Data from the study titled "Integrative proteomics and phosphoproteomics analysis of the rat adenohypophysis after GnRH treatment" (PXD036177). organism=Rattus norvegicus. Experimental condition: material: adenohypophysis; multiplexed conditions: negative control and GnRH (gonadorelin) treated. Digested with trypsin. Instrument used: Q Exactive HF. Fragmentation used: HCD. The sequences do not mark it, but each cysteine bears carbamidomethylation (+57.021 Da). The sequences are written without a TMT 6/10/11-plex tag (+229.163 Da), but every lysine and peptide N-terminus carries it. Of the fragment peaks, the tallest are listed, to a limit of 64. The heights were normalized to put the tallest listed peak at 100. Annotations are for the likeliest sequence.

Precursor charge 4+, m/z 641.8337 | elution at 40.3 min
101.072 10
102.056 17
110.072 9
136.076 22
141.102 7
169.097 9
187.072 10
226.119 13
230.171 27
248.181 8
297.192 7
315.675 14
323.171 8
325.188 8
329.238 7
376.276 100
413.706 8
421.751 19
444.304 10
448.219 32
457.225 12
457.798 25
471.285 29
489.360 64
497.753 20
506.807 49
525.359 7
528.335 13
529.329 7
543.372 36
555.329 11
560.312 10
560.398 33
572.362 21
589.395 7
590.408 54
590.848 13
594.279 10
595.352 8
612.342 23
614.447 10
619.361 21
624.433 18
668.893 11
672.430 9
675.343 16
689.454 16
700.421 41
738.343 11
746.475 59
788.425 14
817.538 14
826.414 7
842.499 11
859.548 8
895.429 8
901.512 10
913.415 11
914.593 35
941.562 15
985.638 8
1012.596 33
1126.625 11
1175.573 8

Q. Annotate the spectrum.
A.
ion	m/z
Imm-E	102.056
Imm-H	110.072
Imm-Y	136.076
tag ion	230.171
y1+	376.276
b5++	413.706
b6-H2O++	448.219
b6++	457.225
y2+	489.360
b7-H2O++	497.753
y3-NH3+	543.372
y3+	560.398
b11++	738.343
b5+	826.414
y6+	859.548
b6-H2O+	895.429
b8+	1175.573

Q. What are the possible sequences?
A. HIDCASVYGNETEIGEALK
Estimated probability: 99%
Could also be: none close
Likely co-fragmented peptide: REDLVVAPAGVTLK (3+), giving y3+ 590.408, y6+ 817.538, b5+ 842.499, y7+ 914.593, b6+ 941.562, b7+ 1012.596